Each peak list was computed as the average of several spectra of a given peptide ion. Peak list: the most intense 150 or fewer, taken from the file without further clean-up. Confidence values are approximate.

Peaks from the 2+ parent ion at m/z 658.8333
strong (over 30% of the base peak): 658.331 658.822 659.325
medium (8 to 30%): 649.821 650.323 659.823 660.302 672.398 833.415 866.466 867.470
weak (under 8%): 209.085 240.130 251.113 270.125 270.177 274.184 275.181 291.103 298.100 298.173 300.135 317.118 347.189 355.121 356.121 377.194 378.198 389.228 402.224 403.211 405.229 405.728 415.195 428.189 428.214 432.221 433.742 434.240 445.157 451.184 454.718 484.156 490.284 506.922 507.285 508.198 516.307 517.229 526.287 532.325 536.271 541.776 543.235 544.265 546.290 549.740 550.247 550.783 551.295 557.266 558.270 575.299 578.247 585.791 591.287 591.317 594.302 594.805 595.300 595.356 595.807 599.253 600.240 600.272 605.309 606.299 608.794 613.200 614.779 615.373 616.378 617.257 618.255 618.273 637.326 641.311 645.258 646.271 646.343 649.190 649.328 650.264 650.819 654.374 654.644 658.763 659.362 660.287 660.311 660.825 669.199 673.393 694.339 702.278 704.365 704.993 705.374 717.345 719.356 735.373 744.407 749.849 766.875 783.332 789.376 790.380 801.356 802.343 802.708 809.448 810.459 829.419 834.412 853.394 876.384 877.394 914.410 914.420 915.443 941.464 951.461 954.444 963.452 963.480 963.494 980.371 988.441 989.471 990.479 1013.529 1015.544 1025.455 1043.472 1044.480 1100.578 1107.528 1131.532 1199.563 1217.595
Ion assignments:
270.177	internal GVL
274.184	y2+
403.211	y3+
405.229	y7++
433.742	y8++
434.240	y8++ M+1
451.184	b4+
507.285	y9++
508.198	b5+
516.307	y4+
541.776	y10-H2O++
550.783	y10++
585.791	y11-NH3++
594.302	y11++
594.805	y11++ M+1
595.300	y11++ M+2
595.807	y11++ M+3
615.373	y5+
616.378	y5+ M+1
617.257	a6+
645.258	b6+
649.821	precursor-H2O++
650.323	precursor-H2O++ M+1
650.819	precursor-H2O++ M+2
654.374	y6-H2O+
658.822	precursor++
659.325	precursor++ M+1
659.823	precursor++ M+2
672.398	y6+
673.393	y6+ M+1
702.278	b7+
783.332	b8-H2O+
801.356	b8+
809.448	y7+
866.466	y8+
867.470	y8+ M+1
914.420	b9+
1013.529	y9+
1025.455	b10-H2O+
1043.472	b10+
1044.480	b10+ M+1
1100.578	y10+
Top candidate: ESSFGHGVLEVR (very strong)
Formula: C57H89N17O19 | Calculated monoisotopic mass: 1315.6521 Da | Stretches of unproven order: V11-R12

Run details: The sample originates from Zea mays. Fragmentation | CID.